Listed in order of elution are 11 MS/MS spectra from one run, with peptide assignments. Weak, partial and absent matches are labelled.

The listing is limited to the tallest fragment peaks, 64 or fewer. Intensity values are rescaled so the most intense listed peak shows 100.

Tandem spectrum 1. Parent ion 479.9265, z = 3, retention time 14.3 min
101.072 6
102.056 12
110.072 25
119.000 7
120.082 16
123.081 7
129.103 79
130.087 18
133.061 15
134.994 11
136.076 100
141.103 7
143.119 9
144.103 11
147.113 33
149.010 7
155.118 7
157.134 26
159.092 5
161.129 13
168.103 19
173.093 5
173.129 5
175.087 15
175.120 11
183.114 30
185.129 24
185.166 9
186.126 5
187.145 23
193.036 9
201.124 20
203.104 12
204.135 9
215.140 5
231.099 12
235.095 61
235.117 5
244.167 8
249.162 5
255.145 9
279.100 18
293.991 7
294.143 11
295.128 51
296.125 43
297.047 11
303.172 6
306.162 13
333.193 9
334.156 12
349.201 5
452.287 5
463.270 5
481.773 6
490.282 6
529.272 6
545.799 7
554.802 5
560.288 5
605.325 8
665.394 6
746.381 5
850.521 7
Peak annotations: 147.113 -> y1 +K, 452.287 -> y3 +YK(me), 665.394 -> y5 +NV, 850.521 -> y7 +GK, 490.282 -> y8 2+ +E, 554.802 -> y9 2+ +E, 605.325 -> y10 2+ +T, 129.103 -> y1-H2O, 130.087 -> y1-NH3, 481.773 -> y8-NH3 2+, 545.799 -> y9-H2O 2+, 102.056 -> a1, 201.124 -> a2, 136.076 -> immonium Y
Call: EVTEEGKNVYK(me)K
Confidence: more likely than not, 70%
Close rivals: none of these (less likely, 30%)

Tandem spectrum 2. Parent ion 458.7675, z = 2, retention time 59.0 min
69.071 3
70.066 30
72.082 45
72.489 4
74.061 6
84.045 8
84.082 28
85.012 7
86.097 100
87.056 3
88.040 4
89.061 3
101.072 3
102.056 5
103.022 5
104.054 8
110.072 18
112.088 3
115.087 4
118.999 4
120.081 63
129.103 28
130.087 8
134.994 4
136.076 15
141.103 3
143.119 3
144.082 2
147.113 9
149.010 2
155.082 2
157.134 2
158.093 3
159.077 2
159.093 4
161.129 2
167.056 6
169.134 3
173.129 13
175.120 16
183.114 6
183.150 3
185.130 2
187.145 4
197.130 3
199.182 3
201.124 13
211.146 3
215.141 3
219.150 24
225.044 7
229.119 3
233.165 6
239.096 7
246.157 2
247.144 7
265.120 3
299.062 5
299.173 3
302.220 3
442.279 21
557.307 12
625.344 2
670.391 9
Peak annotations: 175.120 -> y1 +R, 442.279 -> y4 +GPL, 557.307 -> y5 +N(deam), 670.391 -> y6 +I, 247.144 -> b2 +VF, 158.093 -> y1-NH3, 219.150 -> a2, 155.082 -> internal GP, 183.150 -> internal PL-CO, 201.124 -> internal IN(deam)-CO, 211.146 -> internal PL, 229.119 -> internal IN(deam), 70.066 -> immonium P, 72.082 -> immonium V, 86.097 -> immonium L/I, 112.088 -> immonium R-NH3, 120.081 -> immonium F
Call: VFIN(deam)GPLR
Confidence: about even, 45%
Close rivals: none of these (about even, 55%)

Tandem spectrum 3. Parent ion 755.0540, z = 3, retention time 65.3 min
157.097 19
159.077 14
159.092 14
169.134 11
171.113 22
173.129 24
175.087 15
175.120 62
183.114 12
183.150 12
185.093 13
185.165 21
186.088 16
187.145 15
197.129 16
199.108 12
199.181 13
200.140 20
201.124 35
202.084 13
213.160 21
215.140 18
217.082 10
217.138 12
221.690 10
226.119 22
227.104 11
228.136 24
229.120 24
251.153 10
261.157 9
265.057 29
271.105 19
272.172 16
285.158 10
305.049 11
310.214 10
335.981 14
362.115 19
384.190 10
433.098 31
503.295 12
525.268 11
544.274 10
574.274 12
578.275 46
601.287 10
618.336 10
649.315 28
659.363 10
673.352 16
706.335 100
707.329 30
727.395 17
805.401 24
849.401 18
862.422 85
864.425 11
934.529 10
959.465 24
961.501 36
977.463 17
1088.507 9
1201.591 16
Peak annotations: 175.120 -> y1 +R, 578.275 -> y5, 649.315 -> y6 +A, 706.335 -> y7 +G, 805.401 -> y8 +V, 862.422 -> y9 +G, 961.501 -> y10 +V, 202.084 -> b2 +SN, 362.115 -> b3 +C(cam), 574.274 -> b5 +IV, 1201.591 -> b11, 186.088 -> internal GAG, 228.136 -> internal VGA, 285.158 -> internal GVGA
Call: SNC(cam)IVLAKDEAVVGVGAGQMSR isolated at M+2
Confidence: almost certain, 99%
Calculated mass: 2260.1304 Da; Order not fixed by the main ion series: S1-N2, I4-V5, L6-A11, G18-S21

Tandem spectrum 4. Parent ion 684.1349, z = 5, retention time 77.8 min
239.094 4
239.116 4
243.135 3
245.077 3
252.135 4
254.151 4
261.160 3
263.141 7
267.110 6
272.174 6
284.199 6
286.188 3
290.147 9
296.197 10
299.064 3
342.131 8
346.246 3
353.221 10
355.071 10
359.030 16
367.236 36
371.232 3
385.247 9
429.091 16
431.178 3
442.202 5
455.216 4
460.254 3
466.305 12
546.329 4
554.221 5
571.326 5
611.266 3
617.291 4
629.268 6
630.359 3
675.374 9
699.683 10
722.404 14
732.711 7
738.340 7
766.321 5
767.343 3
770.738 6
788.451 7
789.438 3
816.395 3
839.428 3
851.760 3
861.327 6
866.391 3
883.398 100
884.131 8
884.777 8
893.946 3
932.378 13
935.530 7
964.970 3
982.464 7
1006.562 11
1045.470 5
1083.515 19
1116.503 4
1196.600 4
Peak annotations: 722.404 -> y6, 699.683 -> y19 3+, 732.711 -> y20 3+ +V, 851.760 -> y23 3+ +DEI, 982.464 -> y27 3+, 267.110 -> b2 +HE, 629.268 -> b6, 766.321 -> b7 +H, 554.221 -> b10 2+ +PDE, 611.266 -> b6-H2O, 1045.470 -> b20-NH3 2+, 239.116 -> a2
Call: HEGFTGHPDEIVGATSSLDRVC(cam)GRDPGFVFR isolated at M+1
Confidence: highly likely, 85%
Close rivals: none of these (less likely, 15%)
Calculated mass: 3414.6164 Da; Order not fixed by the main ion series: H1-E2, G3-F4, T5-G6, D9-E10, G13-D25, P26-R31

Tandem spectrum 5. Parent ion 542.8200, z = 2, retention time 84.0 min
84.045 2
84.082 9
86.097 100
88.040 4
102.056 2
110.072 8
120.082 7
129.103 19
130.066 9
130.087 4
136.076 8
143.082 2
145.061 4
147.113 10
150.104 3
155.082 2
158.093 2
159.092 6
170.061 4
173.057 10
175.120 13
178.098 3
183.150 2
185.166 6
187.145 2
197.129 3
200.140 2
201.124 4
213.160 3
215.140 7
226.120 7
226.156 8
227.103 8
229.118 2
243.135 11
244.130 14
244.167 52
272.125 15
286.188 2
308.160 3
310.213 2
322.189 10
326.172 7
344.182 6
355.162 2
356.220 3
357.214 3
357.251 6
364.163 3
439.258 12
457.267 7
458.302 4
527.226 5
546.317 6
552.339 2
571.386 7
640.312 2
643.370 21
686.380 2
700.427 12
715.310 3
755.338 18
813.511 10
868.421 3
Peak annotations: 147.113 -> y1 +K, 244.167 -> y2 +P, 357.251 -> y3 +L, 458.302 -> y4 +T, 571.386 -> y5 +I, 700.427 -> y6 +E, 813.511 -> y7 +L, 173.057 -> b2 +N(deam)G, 272.125 -> b3 +V, 129.103 -> y1-H2O, 130.087 -> y1-NH3, 226.156 -> y2-H2O, 88.040 -> a1, 145.061 -> a2, 244.130 -> a3, 185.166 -> internal VL-CO, 187.145 -> internal IT-CO, 197.129 -> internal IT-H2O, 213.160 -> internal VL, 215.140 -> internal IT, 243.135 -> internal LE, 326.172 -> internal EIT-H2O, 344.182 -> internal EIT, 356.220 -> internal LEI, 457.267 -> internal LEIT, 84.045 -> immonium E-H2O, 84.082 -> immonium K-NH3, 86.097 -> immonium L/I, 102.056 -> immonium E
Call: N(deam)GVLEITLPK
Confidence: almost certain, 98%
Calculated mass: 1083.6176 Da; Order not fixed by the main ion series: N1-G2

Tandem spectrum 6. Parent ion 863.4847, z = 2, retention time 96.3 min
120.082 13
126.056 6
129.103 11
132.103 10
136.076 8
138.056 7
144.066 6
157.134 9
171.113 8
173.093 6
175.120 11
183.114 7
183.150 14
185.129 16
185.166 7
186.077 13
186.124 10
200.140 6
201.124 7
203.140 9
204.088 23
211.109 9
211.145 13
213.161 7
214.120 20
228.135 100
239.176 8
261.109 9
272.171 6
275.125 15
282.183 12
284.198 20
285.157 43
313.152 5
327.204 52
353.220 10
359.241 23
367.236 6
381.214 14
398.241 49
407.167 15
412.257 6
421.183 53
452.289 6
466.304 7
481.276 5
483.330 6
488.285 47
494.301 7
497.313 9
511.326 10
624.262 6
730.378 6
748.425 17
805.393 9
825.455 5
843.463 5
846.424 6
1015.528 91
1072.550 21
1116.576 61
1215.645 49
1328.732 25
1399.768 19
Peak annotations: 175.120 -> y1 +R, 488.285 -> y4 +E(me)GL, 805.393 -> y7 +AMD, 1015.528 -> y9 +PI, 1116.576 -> y10 +T, 1215.645 -> y11 +V, 1328.732 -> y12 +L, 1399.768 -> y13 +A, 228.135 -> b2 +IN, 327.204 -> b3 +V, 398.241 -> b4 +A, 511.326 -> b5 +L, 211.109 -> b2-NH3, 381.214 -> b4-NH3, 494.301 -> b5-NH3, 200.140 -> a2, 483.330 -> a5, 157.134 -> internal AL-CO, 171.113 -> internal VA, 183.114 -> internal VT-H2O, 183.150 -> internal PI-CO, 185.129 -> internal AL, 185.166 -> internal LV-CO, 186.124 -> internal NV-CO, 201.124 -> internal VT, 211.145 -> internal PI, 213.161 -> internal LV, 214.120 -> internal NV, 282.183 -> internal PIA, 284.198 -> internal VAL, 285.157 -> internal NVA
Call: INVALVTPIAMDE(me)GLR
Confidence: about even, 40%
Close rivals: INVALVTPIAMDEGLR(me) (less likely, 25%); none of these (less likely, 35%)

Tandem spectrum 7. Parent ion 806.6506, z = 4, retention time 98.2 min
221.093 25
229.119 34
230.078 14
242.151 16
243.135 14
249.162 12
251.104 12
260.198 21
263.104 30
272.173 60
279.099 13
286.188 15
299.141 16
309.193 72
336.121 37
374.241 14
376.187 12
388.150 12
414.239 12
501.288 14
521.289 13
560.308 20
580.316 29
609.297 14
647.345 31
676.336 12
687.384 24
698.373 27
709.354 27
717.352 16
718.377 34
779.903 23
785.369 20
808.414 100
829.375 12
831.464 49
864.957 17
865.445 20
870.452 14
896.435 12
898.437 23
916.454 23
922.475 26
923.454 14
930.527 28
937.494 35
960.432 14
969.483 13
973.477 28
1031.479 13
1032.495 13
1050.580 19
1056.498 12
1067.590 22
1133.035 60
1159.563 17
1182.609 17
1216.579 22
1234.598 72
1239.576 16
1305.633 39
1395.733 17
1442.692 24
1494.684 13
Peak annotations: 260.198 -> y2 +IK, 374.241 -> y3 +N, 560.308 -> y5 +GE, 647.345 -> y6 +S, 718.377 -> y7 +A, 831.464 -> y8 +L, 930.527 -> y9 +V, 1067.590 -> y10 +H, 1182.609 -> y11 +D, 1395.733 -> y14 +GGV, 698.373 -> y14 2+, 779.903 -> y15 2+ +Y, 808.414 -> y16 2+ +G, 864.957 -> y17 2+ +I, 922.475 -> y18 2+ +D, 1032.495 -> y20 2+ +GY, 501.288 -> b4, 687.384 -> b6 +SV, 916.454 -> b9 +GGD, 973.477 -> b10 +G, 1159.563 -> b11 +W, 1216.579 -> b12 +G, 1494.684 -> b14 +YD, 1050.580 -> y10-NH3, 898.437 -> b9-H2O, 221.093 -> internal GY, 229.119 -> internal DI, 230.078 -> internal GGD, 251.104 -> internal YD-CO, 279.099 -> internal YD, 336.121 -> internal GYD, 388.150 -> internal SGEN
Call: KSVWSVGGDGWGYDIGYGGVDHVLASGENIK isolated at M+1
Confidence: almost certain, 99%
Calculated mass: 3221.5418 Da; Order not fixed by the main ion series: K1-W4, S5-V6, G7-D9, G18-V20, G27-E28, I30-K31

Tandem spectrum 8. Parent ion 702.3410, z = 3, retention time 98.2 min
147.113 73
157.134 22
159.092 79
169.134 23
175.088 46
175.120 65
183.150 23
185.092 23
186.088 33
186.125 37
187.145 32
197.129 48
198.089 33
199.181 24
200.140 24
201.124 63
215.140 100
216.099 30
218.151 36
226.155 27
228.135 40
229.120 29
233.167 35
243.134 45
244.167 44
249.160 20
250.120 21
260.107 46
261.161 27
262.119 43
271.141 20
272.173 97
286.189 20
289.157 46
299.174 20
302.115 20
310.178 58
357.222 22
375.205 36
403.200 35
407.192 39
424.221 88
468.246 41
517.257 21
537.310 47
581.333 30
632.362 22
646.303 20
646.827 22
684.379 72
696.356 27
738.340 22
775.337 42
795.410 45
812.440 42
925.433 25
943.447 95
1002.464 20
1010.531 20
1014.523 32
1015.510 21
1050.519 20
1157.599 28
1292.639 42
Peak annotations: 147.113 -> y1 +K, 310.178 -> y2 +Y, 424.221 -> y3 +N, 537.310 -> y4 +I, 684.379 -> y5 +F, 812.440 -> y6 +Q, 1014.523 -> y8 +AM, 243.134 -> b2 +EL, 943.447 -> b8, 407.192 -> y3-NH3, 795.410 -> y6-NH3, 468.246 -> b4-H2O, 581.333 -> b5-H2O, 696.356 -> b6-H2O, 925.433 -> b8-H2O, 215.140 -> a2, 375.205 -> internal FIN
Call: ELKDLDNDFAMQFINYK isolated at M+1
Confidence: almost certain, 99%
Calculated mass: 2102.9983 Da; Order not fixed by the main ion series: E1-L2, K3-D8, A10-M11

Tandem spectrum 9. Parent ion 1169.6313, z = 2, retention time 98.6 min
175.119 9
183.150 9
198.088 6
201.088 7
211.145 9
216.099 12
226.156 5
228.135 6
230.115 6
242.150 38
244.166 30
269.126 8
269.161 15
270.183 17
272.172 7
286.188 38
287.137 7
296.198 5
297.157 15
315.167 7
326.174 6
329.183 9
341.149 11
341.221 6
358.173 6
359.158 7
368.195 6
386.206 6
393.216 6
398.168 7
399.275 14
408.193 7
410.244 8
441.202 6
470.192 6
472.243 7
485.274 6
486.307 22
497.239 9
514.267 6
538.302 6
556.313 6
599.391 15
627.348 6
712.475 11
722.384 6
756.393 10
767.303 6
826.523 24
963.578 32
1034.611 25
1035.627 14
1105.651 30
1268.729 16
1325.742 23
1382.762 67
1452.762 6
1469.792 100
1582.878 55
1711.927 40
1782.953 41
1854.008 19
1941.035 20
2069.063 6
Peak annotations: 286.188 -> y2 +PR(me), 399.275 -> y3 +L, 486.307 -> y4 +S, 599.391 -> y5 +L, 712.475 -> y6 +L, 826.523 -> y7 +N, 963.578 -> y8 +H, 1034.611 -> y9 +A, 1105.651 -> y10 +A, 1268.729 -> y11 +Y, 1325.742 -> y12 +G, 1382.762 -> y13 +G, 1469.792 -> y14 +S, 1582.878 -> y15 +L, 1711.927 -> y16 +E, 1782.953 -> y17 +A, 1854.008 -> y18 +A, 1941.035 -> y19 +S, 2069.063 -> y20 +Q, 270.183 -> b3 +GVI, 485.274 -> b5 +QS, 556.313 -> b6 +A, 627.348 -> b7 +A, 756.393 -> b8 +E, 269.161 -> y2-NH3, 1452.762 -> y14-NH3, 538.302 -> b6-H2O, 183.150 -> internal LP-CO, 198.088 -> internal QS-H2O, 201.088 -> internal AE, 211.145 -> internal LP, 216.099 -> internal QS, 228.135 -> internal NL, 230.115 -> internal SAA, 242.150 -> internal IQ, 269.126 -> internal QSA-H2O, 287.137 -> internal QSA, 315.167 -> internal LSGG, 329.183 -> internal IQS, 341.221 -> internal VIQ, 358.173 -> internal QSAA, 359.158 -> internal SAAE
Call: GVIQSAAELSGGYAAHNLLSLPR(me)
Confidence: more likely than not, 70%
Close rivals: none of these (less likely, 30%)

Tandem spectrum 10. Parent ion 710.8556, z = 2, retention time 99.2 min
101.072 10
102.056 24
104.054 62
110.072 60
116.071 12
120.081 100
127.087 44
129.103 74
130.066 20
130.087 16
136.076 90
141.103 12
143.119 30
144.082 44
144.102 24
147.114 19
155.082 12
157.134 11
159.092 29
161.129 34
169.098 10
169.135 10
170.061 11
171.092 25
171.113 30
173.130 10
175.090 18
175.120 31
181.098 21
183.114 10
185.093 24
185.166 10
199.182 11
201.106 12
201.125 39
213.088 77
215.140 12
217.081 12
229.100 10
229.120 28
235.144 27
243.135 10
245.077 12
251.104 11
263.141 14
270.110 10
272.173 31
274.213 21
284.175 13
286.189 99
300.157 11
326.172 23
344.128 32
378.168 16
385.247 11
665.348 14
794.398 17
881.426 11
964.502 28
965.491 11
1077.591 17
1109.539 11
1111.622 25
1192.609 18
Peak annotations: 161.129 -> y1 +K(me), 274.213 -> y2 +I, 665.348 -> y5 +FDE, 794.398 -> y6 +E, 964.502 -> y8 +GL, 1077.591 -> y9 +L, 1192.609 -> y10 +D, 229.100 -> b2 +MP, 344.128 -> b3 +D, 143.119 -> y1-H2O, 144.102 -> y1-NH3, 385.247 -> y3-H2O, 201.106 -> a2, 300.157 -> internal GLE, 326.172 -> internal PDL, 102.056 -> immonium E, 104.054 -> immonium M, 120.081 -> immonium F
Call: MPDLGLEFDEIK(me)
Confidence: less likely, 35%
Close rivals: MPDLGLEFDE(me)IK (less likely, 20%); none of these (about even, 45%)

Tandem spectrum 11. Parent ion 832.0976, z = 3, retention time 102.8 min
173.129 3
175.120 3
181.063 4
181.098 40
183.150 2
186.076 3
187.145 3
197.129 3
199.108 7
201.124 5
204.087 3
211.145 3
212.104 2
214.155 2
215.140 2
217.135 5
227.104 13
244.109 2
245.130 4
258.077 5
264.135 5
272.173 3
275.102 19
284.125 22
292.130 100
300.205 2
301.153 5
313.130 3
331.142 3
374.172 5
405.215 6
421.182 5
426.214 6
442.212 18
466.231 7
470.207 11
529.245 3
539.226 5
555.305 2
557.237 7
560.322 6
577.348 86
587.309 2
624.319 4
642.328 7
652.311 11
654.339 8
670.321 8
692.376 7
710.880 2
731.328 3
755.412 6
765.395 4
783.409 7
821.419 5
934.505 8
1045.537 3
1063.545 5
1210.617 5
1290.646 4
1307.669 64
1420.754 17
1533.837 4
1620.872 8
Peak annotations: 175.120 -> y1 +R, 577.348 -> y4 +PYK(me), 692.376 -> y5 +D, 821.419 -> y6 +E, 934.505 -> y7 +L, 1063.545 -> y8 +E, 1210.617 -> y9 +F, 1307.669 -> y10 +P, 654.339 -> y10 2+, 1420.754 -> y11 +L, 710.880 -> y11 2+, 1533.837 -> y12 +I, 1620.872 -> y13 +S, 1045.537 -> y17 2+, 292.130 -> b2 +YQ, 405.215 -> b3 +I, 300.205 -> y2-NH3, 560.322 -> y4-NH3, 1290.646 -> y10-NH3, 275.102 -> b2-NH3, 670.321 -> b6-H2O, 264.135 -> a2, 173.129 -> internal SI-CO, 183.150 -> internal IP-CO, 199.108 -> internal PE-CO, 201.124 -> internal SI, 211.145 -> internal IP, 217.135 -> internal PF-CO, 227.104 -> internal PE, 244.109 -> internal GW, 245.130 -> internal PF, 284.125 -> internal PEG, 313.130 -> internal GWS-H2O, 331.142 -> internal GWS, 374.172 -> internal PFE, 470.207 -> internal PEGW, 557.237 -> internal PEGWS, 731.328 -> internal PFELED
Call: YQIPEGWSILPFELEDPYK(me)R
Confidence: highly likely, 85%
Close rivals: none of these (less likely, 15%)
Calculated mass: 2493.2580 Da; Order not fixed by the main ion series: Y1-Q2, P4-W7, P17-K19

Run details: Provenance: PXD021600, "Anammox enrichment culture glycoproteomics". Species in the dataset: Candidatus Kuenenia stuttgartensis and Candidatus Brocadia sapporoensis. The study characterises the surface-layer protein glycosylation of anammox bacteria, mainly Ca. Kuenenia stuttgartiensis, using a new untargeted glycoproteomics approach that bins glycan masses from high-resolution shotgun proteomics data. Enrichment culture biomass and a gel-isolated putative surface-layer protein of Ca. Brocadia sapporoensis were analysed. The sample: material: enrichment culture biomass. Peptides were produced with trypsin as the protease. Instrument: Q Exactive (fragmentation by HCD).